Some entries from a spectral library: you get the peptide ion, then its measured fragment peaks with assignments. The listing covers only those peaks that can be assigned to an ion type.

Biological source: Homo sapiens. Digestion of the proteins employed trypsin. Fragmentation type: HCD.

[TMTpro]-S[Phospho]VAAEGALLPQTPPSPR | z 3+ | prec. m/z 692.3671
175.118 = 37 y1,
185.091 = 28 int(PS),
187.071 = 37 int(EG),
195.112 = 24 int(PP),
198.123 = 48 int(PQ-CO),
201.086 = 73 int(AE),
226.118 = 176 int(PQ),
255.144 = 84 y2-NH3,
258.108 = 120 int(AEG),
272.171 = 69 y2,
277.157 = 34 y5++,
282.144 = 58 int(PPS),
305.213 = 35 tag ion,
327.165 = 86 int(PQT),
431.231 = 23 y8-H2O++,
440.235 = 80 y8++,
456.255 = 76 y4,
473.302 = 181 b2-H3PO4,
536.280 = 123 y5-NH3,
544.339 = 220 b3-H3PO4,
553.307 = 364 y5,
571.279 = 52 b2,
615.376 = 124 b4-H3PO4,
642.316 = 293 b3,
654.354 = 154 y6,
713.353 = 165 b4,
744.419 = 63 b5-H3PO4,
765.383 = 24 y7-NH3,
782.411 = 66 y7,
801.439 = 133 b6-H3PO4,
842.394 = 49 b5,
861.453 = 29 y8-H2O,
862.442 = 29 y8-NH3,
872.476 = 219 b7-H3PO4,
879.464 = 999 y8,
899.416 = 122 b6,
942.457 = 27 a7,
970.453 = 284 b7,
985.559 = 113 b8-H3PO4,
992.548 = 77 y9,
993.551 = 81 y9 isotope,
1083.536 = 91 b8,
1098.643 = 40 b9-H3PO4,
1105.631 = 29 y10,
1106.633 = 33 y10 isotope
P(correct): 0.99

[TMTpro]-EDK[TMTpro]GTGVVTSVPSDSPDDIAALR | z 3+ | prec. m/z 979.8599
158.092 = 133 y1-NH3,
175.119 = 511 y1,
305.213 = 313 tag ion,
328.113 = 176 int(PDD),
430.276 = 80 y4,
543.359 = 383 y5,
549.283 = 160 b2,
598.841 = 118 b6++,
648.375 = 202 b7++,
648.877 = 250 b7++ isotope,
658.387 = 222 y6,
697.908 = 215 b8++,
698.410 = 224 b8++ isotope,
748.433 = 217 b9++,
782.942 = 223 b10-H2O++,
783.444 = 316 b10-H2O++ isotope,
791.949 = 187 b10++,
792.448 = 330 b10++ isotope,
832.477 = 215 b11-H2O++,
832.979 = 329 b11-H2O++ isotope,
841.484 = 132 b11++,
841.984 = 228 b11++ isotope,
870.466 = 133 y8,
957.496 = 439 y9,
1256.608 = 729 y12,
1257.611 = 999 y12 isotope,
1442.712 = 81 y14,
1443.713 = 124 y14 isotope,
1543.755 = 93 y15
P(correct): 0.99

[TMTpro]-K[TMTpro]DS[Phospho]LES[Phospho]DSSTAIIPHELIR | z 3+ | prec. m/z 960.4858
175.118 = 255 y1,
235.118 = 263 int(PH),
305.213 = 122 tag ion,
364.161 = 114 int(PHE),
401.286 = 116 y3,
426.774 = 197 b2++,
461.285 = 90 b3-H3PO4++,
477.244 = 107 int(IPHE),
517.827 = 87 b4-H3PO4++,
530.328 = 79 y4,
582.349 = 78 b5-H3PO4++,
590.327 = 72 int(PHELI),
631.337 = 86 b5++,
723.361 = 110 b7-H3PO4++,
747.411 = 101 y6-NH3,
764.438 = 984 y6,
877.523 = 270 y7,
896.436 = 74 b11-H3PO4++,
927.825 = 999 p-H3PO4+++,
952.976 = 103 b12-H3PO4++,
990.606 = 145 y8,
1009.515 = 79 b13-H3PO4++,
1061.642 = 131 y9,
1162.693 = 121 y10,
1249.724 = 116 y11,
1336.753 = 324 y12,
1451.782 = 71 y13,
1520.803 = 111 y14-H3PO4,
1649.842 = 61 y15-H3PO4,
1762.923 = 63 y16-H3PO4
P(correct): 0.99

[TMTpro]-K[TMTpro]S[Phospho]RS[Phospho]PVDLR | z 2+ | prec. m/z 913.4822
158.092 = 38 y1-NH3,
175.118 = 229 y1,
271.176 = 33 y2-NH3,
288.202 = 700 y2,
305.213 = 38 tag ion,
403.228 = 33 y3,
581.338 = 41 y5-H2O,
599.348 = 160 y5,
668.369 = 43 y6-H3PO4,
737.514 = 62 b1,
864.491 = 999 p-H3PO4++,
1129.636 = 37 b4-H3PO4,
1440.778 = 108 b7-H3PO4,
1538.754 = 38 b7
P(correct): 0.99